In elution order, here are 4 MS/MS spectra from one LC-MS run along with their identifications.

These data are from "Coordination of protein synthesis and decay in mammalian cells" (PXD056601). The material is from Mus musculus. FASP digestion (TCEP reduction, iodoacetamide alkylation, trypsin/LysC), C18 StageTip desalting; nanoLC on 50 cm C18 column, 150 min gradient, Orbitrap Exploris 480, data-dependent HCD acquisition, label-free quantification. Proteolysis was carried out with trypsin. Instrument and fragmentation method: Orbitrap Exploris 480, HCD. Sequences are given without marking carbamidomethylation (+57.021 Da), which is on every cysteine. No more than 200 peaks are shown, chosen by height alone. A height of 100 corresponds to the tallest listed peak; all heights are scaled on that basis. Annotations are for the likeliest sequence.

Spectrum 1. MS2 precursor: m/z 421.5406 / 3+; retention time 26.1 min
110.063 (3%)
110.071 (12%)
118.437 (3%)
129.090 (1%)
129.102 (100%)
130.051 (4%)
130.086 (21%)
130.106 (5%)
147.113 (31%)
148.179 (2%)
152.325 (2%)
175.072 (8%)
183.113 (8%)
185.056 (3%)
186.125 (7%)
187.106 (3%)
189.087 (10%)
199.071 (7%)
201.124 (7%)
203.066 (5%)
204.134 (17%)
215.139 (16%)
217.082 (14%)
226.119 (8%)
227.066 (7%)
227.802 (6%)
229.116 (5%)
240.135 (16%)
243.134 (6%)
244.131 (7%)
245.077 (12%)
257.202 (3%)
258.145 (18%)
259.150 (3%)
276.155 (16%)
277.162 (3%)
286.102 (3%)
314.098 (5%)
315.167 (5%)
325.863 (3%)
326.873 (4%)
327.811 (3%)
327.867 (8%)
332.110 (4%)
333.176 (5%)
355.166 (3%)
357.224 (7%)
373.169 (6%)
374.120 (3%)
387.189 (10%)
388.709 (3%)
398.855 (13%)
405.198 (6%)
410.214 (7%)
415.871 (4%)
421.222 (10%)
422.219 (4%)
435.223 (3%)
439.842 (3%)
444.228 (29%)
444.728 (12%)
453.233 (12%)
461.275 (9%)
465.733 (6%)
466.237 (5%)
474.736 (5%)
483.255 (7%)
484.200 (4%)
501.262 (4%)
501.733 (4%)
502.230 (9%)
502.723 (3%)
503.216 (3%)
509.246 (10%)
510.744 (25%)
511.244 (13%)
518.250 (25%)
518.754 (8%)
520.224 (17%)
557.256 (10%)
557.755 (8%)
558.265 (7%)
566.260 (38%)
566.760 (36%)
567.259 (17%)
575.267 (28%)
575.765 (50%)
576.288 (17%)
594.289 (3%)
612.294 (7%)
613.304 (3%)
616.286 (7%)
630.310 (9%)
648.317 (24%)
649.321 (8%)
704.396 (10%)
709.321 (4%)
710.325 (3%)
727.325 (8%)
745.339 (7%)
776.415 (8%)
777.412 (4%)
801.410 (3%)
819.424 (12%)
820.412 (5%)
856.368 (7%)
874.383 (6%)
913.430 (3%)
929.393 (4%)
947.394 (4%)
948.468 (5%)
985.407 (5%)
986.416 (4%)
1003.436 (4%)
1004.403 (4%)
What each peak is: y1-H2O 129.102, y1-NH3 130.086, y1-H2O isotope 130.106, y1 147.113, a2 215.139, b2 243.134, y2-H2O 258.145, y2-H2O isotope 259.150, y2 276.155, internal DEK 373.169, internal EDE 374.120, y3-H2O 387.189, y6²⁺ 388.709, y3 405.198, p-NH3³⁺ 415.871, y7-H2O²⁺ 444.228, y7-H2O²⁺ isotope 444.728, y7²⁺ 453.233, y8-NH3²⁺ 502.230, y8²⁺ 510.744, y8²⁺ isotope 511.244, y4 520.224, y9-H2O²⁺ 566.260, y9-H2O²⁺ isotope 566.760, y9-H2O²⁺ 2nd isotope 567.259, y9²⁺ 575.267, y5-H2O 630.310, y5 648.317, y5 isotope 649.321, y6 776.415, y6 isotope 777.412
Peptide: IEDEKKDEEK
Conf.: 0.99
Not ruled out: n/a

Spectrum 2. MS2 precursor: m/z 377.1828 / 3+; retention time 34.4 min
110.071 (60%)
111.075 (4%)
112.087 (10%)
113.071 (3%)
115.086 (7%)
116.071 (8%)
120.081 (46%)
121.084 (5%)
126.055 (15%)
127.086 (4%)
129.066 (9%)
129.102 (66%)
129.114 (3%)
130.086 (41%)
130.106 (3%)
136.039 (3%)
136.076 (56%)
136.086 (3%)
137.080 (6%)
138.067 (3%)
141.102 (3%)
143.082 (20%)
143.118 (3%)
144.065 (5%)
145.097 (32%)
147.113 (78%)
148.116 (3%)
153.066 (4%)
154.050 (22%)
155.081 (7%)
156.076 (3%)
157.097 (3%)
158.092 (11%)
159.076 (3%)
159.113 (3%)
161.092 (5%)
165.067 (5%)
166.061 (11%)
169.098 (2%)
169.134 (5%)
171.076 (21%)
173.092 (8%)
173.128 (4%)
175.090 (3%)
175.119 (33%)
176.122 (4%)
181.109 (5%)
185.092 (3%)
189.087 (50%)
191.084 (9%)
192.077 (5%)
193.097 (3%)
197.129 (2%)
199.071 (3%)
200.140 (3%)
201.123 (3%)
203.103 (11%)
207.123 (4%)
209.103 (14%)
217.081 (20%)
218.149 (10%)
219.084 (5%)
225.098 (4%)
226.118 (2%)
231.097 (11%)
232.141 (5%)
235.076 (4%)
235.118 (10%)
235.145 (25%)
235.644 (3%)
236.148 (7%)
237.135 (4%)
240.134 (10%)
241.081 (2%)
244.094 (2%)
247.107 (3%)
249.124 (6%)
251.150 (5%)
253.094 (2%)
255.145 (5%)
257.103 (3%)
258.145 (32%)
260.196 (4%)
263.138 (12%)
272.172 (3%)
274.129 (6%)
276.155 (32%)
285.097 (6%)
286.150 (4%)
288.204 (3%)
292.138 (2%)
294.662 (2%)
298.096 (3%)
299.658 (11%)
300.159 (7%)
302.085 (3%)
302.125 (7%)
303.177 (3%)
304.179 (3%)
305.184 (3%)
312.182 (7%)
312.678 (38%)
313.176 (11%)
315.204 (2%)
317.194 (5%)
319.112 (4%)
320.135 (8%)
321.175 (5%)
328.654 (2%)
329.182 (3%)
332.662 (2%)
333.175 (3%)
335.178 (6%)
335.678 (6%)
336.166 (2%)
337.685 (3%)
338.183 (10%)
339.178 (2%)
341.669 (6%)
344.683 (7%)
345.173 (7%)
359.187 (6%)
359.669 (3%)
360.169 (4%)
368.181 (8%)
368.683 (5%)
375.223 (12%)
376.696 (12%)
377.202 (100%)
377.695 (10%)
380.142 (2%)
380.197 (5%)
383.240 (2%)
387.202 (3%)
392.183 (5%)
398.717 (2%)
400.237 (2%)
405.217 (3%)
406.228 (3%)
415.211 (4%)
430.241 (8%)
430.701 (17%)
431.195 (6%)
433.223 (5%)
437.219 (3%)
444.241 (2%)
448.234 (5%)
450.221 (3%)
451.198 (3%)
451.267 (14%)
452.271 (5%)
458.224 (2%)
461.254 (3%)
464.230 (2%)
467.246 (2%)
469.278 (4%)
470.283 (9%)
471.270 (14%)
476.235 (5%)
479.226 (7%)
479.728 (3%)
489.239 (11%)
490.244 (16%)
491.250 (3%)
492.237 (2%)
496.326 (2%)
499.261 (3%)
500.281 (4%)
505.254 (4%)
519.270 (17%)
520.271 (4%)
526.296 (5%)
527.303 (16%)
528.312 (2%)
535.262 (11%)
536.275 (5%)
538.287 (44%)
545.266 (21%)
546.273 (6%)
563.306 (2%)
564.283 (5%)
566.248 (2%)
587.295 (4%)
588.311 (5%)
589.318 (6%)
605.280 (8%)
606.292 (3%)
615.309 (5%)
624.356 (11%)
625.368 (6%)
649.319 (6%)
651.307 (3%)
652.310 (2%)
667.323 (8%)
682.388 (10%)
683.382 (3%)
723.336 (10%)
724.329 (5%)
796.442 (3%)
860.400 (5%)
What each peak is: imm(H) 110.071, imm(H) isotope 111.075, y1-H2O 129.102, y1-NH3 130.086, y1-H2O isotope 130.106, a2 145.097, y1 147.113, y1 isotope 148.116, b2-H2O 155.081, y3²⁺ 161.092, b2 173.092, y3 321.175, y7²⁺ 430.701, y4 450.221, y8²⁺ 479.226, y8²⁺ isotope 479.728, y5 563.306, y6 723.336, y7 860.400
Peptide: TAPHCLESSK
Conf.: 0.95
Not ruled out: n/a

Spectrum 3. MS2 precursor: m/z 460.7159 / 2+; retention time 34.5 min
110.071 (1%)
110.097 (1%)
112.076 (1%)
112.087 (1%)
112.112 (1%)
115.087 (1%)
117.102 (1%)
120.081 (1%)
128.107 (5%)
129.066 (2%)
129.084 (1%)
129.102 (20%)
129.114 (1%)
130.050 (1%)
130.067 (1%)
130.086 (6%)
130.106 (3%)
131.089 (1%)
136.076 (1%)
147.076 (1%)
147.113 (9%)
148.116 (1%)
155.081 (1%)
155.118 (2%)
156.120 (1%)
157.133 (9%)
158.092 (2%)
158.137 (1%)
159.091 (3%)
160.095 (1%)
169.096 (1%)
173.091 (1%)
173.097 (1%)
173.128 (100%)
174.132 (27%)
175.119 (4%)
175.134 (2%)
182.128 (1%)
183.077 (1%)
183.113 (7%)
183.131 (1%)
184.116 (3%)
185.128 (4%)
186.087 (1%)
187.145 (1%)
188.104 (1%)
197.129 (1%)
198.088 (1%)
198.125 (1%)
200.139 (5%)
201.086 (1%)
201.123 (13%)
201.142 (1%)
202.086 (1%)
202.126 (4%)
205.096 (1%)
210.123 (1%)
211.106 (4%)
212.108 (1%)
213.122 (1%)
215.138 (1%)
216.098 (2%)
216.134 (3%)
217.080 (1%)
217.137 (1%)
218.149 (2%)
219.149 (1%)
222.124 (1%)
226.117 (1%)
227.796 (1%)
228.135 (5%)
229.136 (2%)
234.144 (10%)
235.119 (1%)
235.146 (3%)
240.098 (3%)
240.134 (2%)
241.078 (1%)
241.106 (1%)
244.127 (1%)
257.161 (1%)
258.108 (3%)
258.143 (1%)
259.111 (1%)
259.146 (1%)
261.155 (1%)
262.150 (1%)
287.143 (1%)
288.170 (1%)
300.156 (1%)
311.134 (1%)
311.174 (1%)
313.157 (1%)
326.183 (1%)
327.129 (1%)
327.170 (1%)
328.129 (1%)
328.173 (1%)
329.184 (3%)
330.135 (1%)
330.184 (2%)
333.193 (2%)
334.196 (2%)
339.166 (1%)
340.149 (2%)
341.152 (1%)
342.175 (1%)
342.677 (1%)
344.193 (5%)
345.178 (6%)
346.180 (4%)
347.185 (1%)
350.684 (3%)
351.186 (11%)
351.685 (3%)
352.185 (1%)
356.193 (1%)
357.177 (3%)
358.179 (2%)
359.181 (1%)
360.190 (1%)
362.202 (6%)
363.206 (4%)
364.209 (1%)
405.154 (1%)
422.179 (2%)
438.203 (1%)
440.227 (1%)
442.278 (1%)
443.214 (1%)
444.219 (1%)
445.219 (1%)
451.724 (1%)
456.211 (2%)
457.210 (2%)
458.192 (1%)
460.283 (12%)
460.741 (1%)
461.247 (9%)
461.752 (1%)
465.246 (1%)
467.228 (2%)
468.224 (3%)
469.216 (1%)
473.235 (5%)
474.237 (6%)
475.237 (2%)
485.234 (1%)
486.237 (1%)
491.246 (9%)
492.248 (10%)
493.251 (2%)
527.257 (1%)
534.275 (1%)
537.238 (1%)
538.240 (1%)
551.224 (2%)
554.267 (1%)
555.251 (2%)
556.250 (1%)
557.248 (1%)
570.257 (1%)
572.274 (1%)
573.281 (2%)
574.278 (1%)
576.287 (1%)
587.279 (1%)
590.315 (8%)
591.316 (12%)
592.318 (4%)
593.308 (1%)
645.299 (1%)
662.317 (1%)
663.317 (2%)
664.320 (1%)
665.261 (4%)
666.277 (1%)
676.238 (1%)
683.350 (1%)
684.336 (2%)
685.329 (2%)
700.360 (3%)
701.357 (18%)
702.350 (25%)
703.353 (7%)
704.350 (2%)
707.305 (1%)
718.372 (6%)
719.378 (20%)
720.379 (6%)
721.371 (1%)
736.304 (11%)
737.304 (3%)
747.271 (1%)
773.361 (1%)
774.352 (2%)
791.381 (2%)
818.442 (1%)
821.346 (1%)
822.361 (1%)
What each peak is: imm(R-NH3) 112.087, imm(R) 129.114, a2 157.133, y1-NH3 158.092, a2 isotope 158.137, y1 175.119, b2 185.128, y2 262.150, y3-NH3 405.154, y3 422.179, y4 551.224, y5 665.261, y6 736.304, y6 isotope 737.304
Peptide: ALANECSR
Conf.: 0.90
Not ruled out: n/a
Further peaks fit a co-eluting peptide: TVQVEQSK/2 at m/z 459.75, with y1 147.113, b2 201.123, y2 234.144, b3 329.184, y3 362.202, y4 491.246, y5 590.315, y6 718.372

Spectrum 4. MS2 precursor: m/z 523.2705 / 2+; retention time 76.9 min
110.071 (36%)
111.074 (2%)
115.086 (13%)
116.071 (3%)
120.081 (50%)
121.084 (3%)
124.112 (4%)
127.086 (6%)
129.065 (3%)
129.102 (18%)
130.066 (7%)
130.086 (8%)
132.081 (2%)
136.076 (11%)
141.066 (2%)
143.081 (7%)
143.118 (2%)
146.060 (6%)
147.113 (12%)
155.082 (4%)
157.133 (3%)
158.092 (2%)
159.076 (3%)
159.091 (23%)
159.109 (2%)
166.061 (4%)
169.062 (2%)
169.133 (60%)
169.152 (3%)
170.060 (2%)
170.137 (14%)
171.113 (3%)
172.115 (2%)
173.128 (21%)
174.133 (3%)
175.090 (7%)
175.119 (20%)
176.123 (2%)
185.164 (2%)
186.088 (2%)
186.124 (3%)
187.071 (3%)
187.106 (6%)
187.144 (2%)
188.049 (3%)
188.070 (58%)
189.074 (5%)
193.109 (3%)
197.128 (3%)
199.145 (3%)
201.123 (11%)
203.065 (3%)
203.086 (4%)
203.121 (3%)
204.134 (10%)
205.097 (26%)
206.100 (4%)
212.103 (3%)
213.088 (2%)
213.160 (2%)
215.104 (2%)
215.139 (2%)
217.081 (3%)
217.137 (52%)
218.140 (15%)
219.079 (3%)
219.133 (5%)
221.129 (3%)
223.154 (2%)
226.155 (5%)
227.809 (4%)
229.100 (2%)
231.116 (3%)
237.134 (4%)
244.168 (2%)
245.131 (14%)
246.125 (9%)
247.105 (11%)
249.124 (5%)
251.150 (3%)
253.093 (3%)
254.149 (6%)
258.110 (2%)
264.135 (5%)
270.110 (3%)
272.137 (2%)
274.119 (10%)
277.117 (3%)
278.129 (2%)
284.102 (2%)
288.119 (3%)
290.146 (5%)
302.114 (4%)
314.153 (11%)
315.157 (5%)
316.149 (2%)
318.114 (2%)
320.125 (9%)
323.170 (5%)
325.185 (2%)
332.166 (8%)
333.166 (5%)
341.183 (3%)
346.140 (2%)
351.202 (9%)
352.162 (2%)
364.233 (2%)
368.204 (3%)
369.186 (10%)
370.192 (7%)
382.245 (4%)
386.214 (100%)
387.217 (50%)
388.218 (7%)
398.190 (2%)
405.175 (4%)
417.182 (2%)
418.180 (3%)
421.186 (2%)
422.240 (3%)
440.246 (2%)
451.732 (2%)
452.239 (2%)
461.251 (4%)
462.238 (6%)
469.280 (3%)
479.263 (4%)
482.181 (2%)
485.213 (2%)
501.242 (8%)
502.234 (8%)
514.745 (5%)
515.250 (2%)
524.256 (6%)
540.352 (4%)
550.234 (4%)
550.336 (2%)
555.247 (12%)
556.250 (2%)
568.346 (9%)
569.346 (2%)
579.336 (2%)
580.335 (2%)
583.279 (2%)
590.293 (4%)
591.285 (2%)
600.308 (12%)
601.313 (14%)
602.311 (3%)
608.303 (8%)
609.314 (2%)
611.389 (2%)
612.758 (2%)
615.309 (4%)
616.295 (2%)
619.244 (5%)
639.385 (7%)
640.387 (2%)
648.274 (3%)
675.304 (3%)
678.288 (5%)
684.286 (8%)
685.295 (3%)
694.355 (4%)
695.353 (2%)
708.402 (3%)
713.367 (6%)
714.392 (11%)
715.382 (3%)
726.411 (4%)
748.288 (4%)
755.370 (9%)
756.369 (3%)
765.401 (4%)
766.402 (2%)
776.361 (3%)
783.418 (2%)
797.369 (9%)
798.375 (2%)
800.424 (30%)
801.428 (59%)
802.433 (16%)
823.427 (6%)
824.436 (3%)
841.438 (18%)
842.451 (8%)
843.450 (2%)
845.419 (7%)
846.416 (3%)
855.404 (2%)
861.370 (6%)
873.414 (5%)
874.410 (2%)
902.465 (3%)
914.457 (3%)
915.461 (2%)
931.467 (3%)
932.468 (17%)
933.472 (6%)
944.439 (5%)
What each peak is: y1-NH3 158.092, a2 173.128, a2 isotope 174.133, y1 175.119, y1 isotope 176.123, b2 201.123, y2-H2O 272.137, y2 290.146, b3-H2O 314.153, b3 332.166, y3 405.175, y4 502.234, y5 615.309, y6 714.392, y7 845.419, y7 isotope 846.416
Peptide: TVMVIPDDR
Conf.: 0.90
Not ruled out: n/a
Further peaks fit a co-eluting peptide: IMSIVDPNR/2 at m/z 522.78, with b2 245.131, y3 386.214, y4 501.242, y5 600.308, y7 800.424, y8 931.467